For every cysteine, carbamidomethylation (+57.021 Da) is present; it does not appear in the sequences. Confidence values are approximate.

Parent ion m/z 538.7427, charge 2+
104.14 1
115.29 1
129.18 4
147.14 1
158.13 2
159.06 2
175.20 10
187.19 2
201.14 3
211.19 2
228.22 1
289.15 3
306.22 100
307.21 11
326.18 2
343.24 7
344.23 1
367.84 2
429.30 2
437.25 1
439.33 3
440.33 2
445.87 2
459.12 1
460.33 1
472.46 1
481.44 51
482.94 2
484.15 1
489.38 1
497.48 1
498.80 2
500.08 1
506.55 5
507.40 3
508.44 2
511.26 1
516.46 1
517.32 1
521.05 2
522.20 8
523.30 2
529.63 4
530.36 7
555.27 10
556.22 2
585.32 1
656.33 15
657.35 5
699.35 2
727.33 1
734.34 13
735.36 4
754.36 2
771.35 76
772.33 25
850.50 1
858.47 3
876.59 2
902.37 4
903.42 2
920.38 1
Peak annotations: 902.37 b8
Possible peptides:
* DARPDTDMR (60%)

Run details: Conditions of this sample: run type: standard. Spectra were acquired by HCD fragmentation. Material: synthetic peptides.